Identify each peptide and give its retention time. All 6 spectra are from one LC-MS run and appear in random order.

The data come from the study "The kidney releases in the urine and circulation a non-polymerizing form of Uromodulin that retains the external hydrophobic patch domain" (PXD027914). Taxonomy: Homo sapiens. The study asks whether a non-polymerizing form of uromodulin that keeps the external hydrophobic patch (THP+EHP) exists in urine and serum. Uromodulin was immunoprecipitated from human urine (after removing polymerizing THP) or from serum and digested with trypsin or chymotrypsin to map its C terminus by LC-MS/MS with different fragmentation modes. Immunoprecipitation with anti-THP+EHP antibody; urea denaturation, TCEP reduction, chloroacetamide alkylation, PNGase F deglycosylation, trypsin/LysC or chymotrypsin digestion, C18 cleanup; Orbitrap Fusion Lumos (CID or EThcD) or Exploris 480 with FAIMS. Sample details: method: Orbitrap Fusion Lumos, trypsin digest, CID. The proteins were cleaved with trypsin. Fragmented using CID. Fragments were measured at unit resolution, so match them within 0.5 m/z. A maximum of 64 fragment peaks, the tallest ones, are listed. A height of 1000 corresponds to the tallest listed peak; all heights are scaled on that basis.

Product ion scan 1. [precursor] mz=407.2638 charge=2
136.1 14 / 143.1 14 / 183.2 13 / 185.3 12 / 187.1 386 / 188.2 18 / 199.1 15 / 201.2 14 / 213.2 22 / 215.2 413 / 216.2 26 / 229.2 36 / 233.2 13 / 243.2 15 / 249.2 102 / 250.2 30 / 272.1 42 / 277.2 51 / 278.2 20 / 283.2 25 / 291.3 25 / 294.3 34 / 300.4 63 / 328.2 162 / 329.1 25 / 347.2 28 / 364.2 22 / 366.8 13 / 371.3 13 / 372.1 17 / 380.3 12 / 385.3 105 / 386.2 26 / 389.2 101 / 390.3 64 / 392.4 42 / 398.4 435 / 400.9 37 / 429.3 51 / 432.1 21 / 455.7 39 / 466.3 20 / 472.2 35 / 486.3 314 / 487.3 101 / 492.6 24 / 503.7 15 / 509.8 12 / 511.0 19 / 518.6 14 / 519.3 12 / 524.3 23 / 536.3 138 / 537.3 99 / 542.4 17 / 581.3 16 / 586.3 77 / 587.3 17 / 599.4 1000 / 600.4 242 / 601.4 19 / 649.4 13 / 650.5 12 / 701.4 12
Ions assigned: 272.1: y2 | 385.3: y3 | 486.3: y4 | 599.4: y5 | 215.2: b2 | 328.2: b3 | 429.3: b4 | 524.3: b5-H2O | 187.1: a2 | 398.4: p-H2O(2+) | 386.2: y3 13C | 487.3: y4 13C | 600.4: y5 13C
Candidates:
- TLLTLPR: 90%
RT: 56.1 min

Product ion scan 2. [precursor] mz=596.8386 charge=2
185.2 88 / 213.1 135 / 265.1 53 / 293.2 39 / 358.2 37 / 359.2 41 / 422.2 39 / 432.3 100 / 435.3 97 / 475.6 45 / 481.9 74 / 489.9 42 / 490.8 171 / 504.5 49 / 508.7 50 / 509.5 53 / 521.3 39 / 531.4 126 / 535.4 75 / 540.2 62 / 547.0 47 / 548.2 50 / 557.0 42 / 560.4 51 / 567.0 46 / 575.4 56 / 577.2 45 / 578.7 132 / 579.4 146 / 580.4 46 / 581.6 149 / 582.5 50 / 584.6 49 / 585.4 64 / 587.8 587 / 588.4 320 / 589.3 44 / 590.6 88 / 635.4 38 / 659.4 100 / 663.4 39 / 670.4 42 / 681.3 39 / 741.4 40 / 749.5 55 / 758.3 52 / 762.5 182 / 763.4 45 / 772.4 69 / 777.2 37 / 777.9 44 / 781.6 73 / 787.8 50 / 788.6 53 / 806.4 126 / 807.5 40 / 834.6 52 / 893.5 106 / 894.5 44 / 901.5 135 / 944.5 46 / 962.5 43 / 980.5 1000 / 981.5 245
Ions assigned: 435.3: y3 | 635.4: y5 | 749.5: y6 | 806.4: y7 | 893.5: y8 | 980.5: y9 | 490.8: y9(2+) | 213.1: b2 | 758.3: b8 | 962.5: y9-H2O | 741.4: b8-NH3 | 185.2: a2 | 359.2: a4 | 531.4: y4-NH3 or y10-H2O(2+) | 587.8: p-H2O(2+) | 807.5: y7 13C | 894.5: y8 13C | 981.5: y9 13C
Candidates:
- IVSSGNSLFLR: 99%
RT: 59.0 min

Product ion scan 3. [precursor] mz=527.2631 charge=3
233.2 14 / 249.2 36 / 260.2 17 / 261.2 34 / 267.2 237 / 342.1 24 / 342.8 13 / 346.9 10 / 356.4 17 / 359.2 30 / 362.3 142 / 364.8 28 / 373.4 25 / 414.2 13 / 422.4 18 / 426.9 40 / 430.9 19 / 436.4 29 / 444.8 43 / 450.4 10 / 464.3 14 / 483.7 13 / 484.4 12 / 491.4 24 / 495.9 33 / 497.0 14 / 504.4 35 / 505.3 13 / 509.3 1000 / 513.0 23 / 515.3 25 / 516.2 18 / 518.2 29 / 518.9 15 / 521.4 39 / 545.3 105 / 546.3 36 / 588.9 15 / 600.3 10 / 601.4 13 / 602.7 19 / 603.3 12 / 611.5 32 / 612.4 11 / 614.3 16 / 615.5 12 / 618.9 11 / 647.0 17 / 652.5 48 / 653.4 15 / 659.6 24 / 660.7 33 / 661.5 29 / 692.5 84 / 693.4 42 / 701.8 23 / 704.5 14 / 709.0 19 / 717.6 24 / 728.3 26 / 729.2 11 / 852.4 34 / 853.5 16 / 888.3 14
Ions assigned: 359.2: y3 | 545.3: y4 | 692.5: y5 | 852.4: y6 | 426.9: y6(2+) | 659.6: y10(2+) | 515.3: b4 | 728.3: b6 | 364.8: b6(2+) | 444.8: b7(2+) | 518.2: b8(2+) | 611.5: b9(2+) | 660.7: b10(2+) | 509.3: b8-H2O(2+) | 546.3: y4 13C | 693.4: y5 13C | 729.2: b6 13C | 853.5: y6 13C
Candidates:
- YVHDVNC[Carbamidomethyl]FWVIK: 99%
RT: 83.4 min

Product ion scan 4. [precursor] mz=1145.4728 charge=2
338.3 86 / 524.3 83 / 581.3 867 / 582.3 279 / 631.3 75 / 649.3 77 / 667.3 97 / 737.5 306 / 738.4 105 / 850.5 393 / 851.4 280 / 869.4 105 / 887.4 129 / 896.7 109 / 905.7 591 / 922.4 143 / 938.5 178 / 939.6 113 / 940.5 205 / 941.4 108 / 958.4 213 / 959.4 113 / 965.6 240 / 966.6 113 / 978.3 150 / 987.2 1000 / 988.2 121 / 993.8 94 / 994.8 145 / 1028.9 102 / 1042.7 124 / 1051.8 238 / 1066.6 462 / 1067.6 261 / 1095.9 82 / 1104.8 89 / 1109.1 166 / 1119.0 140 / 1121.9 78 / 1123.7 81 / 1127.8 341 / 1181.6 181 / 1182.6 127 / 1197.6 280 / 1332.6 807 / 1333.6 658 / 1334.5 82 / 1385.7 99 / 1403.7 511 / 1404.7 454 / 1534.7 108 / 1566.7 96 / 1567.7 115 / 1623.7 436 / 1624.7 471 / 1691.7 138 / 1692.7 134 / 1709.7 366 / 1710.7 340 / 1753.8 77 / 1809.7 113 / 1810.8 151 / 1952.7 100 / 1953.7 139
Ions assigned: 338.3: y2 | 524.3: y3 | 581.3: y4 | 737.5: y5 | 850.5: y6 | 965.6: y7 | 1066.6: y8 | 1181.6: y9 | 1332.6: y10 | 1403.7: y11 | 1566.7: y12 | 1623.7: y13 | 1809.7: y15 | 905.7: y15(2+) | 987.2: y16(2+) | 1051.8: y17(2+) | 667.3: b6 | 887.4: b8 | 958.4: b9 | 1709.7: b15 | 1952.7: b17 | 1385.7: y11-H2O | 896.7: y15-H2O(2+) | 1042.7: y17-H2O(2+) | 649.3: b6-H2O | 869.4: b8-H2O | 940.5: b9-H2O | 1691.7: b15-H2O | 582.3: y4 13C | 738.4: y5 13C | 941.4: b9-H2O 13C | 959.4: b9 13C | 966.6: y7 13C | 1067.6: y8 13C | 1182.6: y9 13C | 1333.6: y10 13C | 1404.7: y11 13C | 1567.7: y12 13C | 1624.7: y13 13C | 1692.7: b15-H2O 13C | 1710.7: b15 13C | 1810.8: y15 13C | 1953.7: b17 13C
Candidates:
- STEYGEGYAC[Trioxidation]DTDLRGWYR: 90%
RT: 93.1 min

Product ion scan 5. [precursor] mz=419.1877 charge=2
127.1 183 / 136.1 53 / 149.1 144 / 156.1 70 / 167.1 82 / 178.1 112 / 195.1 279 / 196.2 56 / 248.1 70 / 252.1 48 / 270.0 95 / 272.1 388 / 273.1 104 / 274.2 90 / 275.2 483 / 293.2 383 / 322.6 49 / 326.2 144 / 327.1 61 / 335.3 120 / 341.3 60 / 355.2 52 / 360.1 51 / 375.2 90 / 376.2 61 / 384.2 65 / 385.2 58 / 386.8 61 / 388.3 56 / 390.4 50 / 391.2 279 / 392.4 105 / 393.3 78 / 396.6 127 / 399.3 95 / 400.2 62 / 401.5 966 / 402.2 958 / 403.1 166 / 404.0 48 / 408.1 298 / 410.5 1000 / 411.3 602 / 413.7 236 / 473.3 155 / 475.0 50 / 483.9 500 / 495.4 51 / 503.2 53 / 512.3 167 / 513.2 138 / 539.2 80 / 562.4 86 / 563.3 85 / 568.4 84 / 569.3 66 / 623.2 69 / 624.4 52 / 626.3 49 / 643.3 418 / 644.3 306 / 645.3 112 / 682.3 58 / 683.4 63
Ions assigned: 156.1: y1 | 270.0: y2 | 399.3: y3 | 512.3: y4 | 643.3: y5 | 195.1: b2 | 326.2: b3 | 568.4: b5 | 682.3: b6 | 252.1: y2-H2O | 626.3: y5-NH3 | 167.1: a2 | 410.5: p-H2O(2+)
Candidates:
- GHMLENH: 99%
RT: 3.6 min

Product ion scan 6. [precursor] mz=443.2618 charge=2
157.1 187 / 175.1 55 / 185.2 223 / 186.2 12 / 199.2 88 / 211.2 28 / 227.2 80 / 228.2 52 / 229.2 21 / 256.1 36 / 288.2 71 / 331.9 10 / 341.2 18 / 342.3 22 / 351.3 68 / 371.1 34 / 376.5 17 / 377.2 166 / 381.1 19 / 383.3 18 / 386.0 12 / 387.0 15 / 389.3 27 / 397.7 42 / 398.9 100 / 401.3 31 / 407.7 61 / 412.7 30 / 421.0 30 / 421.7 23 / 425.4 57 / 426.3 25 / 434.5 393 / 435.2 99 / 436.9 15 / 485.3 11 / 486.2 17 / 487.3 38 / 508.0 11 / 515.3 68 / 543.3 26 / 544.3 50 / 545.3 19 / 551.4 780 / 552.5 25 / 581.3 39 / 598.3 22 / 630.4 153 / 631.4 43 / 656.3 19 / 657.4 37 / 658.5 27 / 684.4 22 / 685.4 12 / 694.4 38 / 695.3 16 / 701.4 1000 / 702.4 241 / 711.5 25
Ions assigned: 175.1: y1 | 288.2: y2 | 401.3: y3 | 515.3: y4 | 630.4: y5 | 701.4: y6 | 407.7: y7(2+) | 185.2: b2 | 256.1: b3 | 371.1: b4 | 485.3: b5 | 598.3: b6 | 711.5: b7 | 684.4: y6-NH3 | 398.9: y7-H2O(2+) | 581.3: b6-NH3 | 694.4: b7-NH3 | 157.1: a2 or y1-H2O | 434.5: p-H2O(2+) | 435.2: p-NH3(2+) | 631.4: y5 13C | 685.4: y6-NH3 13C | 695.3: b7-NH3 13C | 702.4: y6 13C
Candidates:
- ALADNLLR: 99%
RT: 50.9 min